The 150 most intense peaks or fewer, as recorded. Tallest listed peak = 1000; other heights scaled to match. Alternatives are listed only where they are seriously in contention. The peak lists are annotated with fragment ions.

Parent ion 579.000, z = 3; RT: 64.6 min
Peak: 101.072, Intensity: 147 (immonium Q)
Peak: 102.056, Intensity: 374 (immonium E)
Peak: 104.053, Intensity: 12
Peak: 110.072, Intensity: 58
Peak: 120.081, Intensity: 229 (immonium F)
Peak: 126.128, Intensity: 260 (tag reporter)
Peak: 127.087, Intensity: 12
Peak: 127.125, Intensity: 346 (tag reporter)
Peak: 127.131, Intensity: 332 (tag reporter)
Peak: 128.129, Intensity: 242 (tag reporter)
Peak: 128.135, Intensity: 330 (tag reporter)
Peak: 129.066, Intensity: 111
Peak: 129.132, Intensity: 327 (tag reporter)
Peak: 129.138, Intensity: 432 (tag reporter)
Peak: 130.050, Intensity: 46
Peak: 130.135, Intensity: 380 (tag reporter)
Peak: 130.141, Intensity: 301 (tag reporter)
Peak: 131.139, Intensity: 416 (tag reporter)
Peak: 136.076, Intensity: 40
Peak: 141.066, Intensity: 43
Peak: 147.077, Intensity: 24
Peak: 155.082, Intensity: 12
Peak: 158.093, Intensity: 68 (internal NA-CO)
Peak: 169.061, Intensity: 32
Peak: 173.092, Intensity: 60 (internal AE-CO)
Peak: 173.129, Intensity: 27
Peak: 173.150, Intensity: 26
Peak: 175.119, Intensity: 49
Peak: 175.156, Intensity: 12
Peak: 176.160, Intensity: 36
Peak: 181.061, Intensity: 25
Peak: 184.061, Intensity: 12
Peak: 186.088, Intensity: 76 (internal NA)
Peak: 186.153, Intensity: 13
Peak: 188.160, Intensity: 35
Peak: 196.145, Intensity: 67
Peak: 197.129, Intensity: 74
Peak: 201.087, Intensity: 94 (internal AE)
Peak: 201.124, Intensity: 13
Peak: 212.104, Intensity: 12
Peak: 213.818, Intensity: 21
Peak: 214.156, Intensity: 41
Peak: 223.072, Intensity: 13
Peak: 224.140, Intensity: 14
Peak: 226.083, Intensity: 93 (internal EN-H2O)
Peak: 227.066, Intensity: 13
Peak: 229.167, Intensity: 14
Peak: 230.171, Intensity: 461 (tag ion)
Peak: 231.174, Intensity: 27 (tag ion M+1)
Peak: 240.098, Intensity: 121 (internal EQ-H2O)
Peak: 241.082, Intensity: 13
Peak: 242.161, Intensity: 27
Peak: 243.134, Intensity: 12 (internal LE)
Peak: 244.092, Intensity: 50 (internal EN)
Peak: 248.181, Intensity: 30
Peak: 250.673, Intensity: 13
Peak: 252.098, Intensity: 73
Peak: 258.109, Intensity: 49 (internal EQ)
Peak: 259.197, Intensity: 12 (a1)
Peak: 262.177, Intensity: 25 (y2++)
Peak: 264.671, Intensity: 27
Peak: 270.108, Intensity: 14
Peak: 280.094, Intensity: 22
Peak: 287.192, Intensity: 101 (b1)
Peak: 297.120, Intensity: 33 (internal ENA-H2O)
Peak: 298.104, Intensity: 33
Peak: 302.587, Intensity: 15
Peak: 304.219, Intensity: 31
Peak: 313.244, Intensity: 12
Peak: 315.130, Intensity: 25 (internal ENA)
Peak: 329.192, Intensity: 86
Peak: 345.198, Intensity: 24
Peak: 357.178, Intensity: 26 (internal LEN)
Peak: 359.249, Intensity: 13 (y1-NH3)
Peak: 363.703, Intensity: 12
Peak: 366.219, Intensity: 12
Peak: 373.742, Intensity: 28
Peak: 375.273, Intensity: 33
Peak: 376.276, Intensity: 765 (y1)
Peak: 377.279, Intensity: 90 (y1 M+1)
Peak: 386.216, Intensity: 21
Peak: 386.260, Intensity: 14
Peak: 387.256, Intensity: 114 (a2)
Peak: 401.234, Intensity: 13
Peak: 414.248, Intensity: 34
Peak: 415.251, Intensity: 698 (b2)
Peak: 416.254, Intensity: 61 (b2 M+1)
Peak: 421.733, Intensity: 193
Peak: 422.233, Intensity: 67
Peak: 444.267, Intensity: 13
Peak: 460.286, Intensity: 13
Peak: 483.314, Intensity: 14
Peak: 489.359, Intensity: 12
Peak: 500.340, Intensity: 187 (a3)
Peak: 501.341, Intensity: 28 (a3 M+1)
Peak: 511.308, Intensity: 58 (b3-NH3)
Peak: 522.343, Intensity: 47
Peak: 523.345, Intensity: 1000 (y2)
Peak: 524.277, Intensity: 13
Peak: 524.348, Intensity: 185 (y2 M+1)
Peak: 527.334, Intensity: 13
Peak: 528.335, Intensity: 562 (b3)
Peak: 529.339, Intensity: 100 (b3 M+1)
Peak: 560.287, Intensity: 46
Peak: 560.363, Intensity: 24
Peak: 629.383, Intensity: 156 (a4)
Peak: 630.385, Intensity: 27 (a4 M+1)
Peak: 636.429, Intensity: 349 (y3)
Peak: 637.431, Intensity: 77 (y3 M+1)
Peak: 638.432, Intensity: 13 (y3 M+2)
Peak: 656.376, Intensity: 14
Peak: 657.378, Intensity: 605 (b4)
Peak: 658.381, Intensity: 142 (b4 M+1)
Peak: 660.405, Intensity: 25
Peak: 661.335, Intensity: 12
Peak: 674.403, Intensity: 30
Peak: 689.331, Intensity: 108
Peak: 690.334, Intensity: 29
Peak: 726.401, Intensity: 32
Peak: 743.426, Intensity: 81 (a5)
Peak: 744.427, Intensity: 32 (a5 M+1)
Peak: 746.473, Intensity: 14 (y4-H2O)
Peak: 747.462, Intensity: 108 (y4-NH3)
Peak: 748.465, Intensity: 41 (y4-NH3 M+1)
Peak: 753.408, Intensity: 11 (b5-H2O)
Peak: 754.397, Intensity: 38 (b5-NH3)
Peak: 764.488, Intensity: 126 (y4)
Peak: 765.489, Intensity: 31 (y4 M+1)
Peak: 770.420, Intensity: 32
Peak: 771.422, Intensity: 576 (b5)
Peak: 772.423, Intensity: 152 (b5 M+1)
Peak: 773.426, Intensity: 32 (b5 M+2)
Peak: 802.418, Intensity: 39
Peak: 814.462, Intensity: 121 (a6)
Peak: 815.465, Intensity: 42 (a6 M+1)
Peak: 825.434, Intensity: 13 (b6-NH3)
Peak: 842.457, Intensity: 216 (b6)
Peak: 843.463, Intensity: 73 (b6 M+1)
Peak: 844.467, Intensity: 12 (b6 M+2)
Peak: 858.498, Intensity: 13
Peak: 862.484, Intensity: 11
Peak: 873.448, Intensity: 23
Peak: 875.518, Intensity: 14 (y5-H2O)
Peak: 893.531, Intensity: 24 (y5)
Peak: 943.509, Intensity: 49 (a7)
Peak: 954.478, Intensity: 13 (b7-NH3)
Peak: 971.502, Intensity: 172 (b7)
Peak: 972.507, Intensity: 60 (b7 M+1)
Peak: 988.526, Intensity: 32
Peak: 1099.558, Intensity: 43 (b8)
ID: (tmt)-GQLENAEQLFK(tmt)
How sure: 99%
Modified residues: a TMT 6/10/11-plex tag on the N-terminus and a TMT 6/10/11-plex tag on K11; Formula: C72[13C]8H129N17[15N]2O23; Monoisotopic mass: 1733.9718 Da; Bond coverage: 10 of 10; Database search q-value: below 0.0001; Protein match: Tetratricopeptide repeat protein 19, mitochondrial (Ttc19, Q8CC21); Residues: 141-151; Observed mass: 1733.978 Da; Order not fixed by the main ion series: none

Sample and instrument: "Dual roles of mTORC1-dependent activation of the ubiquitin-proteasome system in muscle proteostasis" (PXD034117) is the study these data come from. The sample derives from Mus musculus. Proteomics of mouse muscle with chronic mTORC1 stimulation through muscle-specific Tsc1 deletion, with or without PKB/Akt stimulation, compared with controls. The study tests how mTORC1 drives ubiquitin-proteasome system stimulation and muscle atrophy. Conditions of this sample: material: skeletal muscle. Peptides were produced with trypsin as the protease. Data were collected on Q Exactive HF.